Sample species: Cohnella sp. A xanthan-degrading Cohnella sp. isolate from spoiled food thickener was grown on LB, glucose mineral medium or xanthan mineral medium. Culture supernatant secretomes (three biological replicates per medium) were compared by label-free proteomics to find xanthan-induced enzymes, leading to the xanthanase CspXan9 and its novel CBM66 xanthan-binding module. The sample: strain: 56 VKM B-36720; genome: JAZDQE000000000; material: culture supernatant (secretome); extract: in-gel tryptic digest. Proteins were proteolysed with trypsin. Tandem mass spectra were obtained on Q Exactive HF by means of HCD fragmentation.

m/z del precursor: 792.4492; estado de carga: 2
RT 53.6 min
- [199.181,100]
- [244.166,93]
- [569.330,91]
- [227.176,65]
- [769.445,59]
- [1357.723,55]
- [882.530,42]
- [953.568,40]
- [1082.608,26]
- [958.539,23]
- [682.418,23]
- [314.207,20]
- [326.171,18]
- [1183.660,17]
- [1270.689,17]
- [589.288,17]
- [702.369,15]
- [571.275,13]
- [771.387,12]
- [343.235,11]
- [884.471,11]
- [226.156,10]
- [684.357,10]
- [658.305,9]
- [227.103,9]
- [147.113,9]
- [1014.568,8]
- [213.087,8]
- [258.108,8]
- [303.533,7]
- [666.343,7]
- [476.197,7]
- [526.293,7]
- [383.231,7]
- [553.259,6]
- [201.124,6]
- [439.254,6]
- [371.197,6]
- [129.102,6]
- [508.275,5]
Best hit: ILSSTEALSLPEVPK - almost certain, 99%
Chemical formula: C71H122N16O24; Theoretical neutral mass: 1582.8818 Da; Precursor mass error: +1.3 ppm; Explained intensity: 84%; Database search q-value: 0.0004; Residues whose order the peaks leave open: P11-E12
Peak annotations: y1 at 147.113, y2 at 244.166, y3 at 343.235, y5 at 569.330, y6 at 682.418, y7 at 769.445, y8 at 882.530, y9 at 953.568, y10 at 1082.608, y11 at 1183.660, y12 at 1270.689, y13 at 1357.723, b2 at 227.176, b3 at 314.207, b7 at 702.369, y1-H2O at 129.102, y2-H2O at 226.156, b4-H2O at 383.231, b7-H2O at 684.357, b9-H2O at 884.471, a2 at 199.181, internal-LS at 201.124, internal-PE at 227.103, internal-PEV at 326.171, internal-LPEV at 439.254